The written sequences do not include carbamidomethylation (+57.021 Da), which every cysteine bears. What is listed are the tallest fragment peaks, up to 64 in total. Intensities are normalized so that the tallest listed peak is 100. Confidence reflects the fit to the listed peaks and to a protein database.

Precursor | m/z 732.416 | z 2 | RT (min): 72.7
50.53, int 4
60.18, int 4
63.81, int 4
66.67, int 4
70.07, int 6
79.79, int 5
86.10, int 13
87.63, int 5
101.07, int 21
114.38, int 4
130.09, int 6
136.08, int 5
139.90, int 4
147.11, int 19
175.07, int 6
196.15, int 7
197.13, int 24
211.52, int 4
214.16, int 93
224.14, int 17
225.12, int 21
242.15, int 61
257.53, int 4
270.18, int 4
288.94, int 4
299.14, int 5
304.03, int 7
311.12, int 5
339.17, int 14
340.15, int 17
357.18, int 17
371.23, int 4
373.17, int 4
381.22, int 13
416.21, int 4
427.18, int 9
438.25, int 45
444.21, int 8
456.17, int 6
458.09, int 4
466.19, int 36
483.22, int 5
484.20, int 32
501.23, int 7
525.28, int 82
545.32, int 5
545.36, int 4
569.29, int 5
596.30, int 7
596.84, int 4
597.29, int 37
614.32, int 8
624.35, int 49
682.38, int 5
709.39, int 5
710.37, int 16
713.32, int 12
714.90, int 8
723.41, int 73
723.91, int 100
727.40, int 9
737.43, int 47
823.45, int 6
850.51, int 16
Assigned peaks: {"P immonium": 70.07, "L/I immonium": 86.10, "a1": 101.07, "y1-NH3": 130.09, "y1": 147.11, "a2": 214.16, "b2-H2O": 224.14, "b2-NH3": 225.12, "b2": 242.15, "b3-H2O": 339.17, "b3-NH3": 340.15, "b3": 357.18, "internal SGLL": 371.23, "internal LDSG": 373.17, "y3": 381.22, "a4": 416.21, "b4-NH3": 427.18, "y4": 438.25, "b4": 444.21, "b5-H2O": 483.22, "b5-NH3": 484.20, "b5": 501.23, "y5": 525.28, "b6-H2O": 596.30, "b6-NH3": 597.29, "b6": 614.32, "y6": 624.35, "b7-H2O": 709.39, "b7-NH3": 710.37, "p-H2O²⁺": 723.41, "p-NH3²⁺": 723.91, "b7": 727.40, "y7": 737.43, "b8-NH3": 823.45, "y8": 850.51}
Rank 1: QLDSGLLLVSGPHK (99%)
PTMs: none
Monoisotopic mass: 1462.8144 Da
Source protein: 60S ribosomal protein L6 (CNAG_02234, J9VSJ2)
Location: 115-128
Taxon: Cryptococcus neoformans
Neutral mass: 1462.817 Da

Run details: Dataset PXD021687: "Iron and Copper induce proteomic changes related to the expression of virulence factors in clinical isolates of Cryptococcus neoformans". Sample source (organism): Cryptococcus neoformans VNI. Sample conditions: strain: clinical isolate 2807 (VNI); material: cytoplasmic protein extract of yeast cells; medium: minimal medium. The protease used was trypsin. Instrument | Q Exactive HF.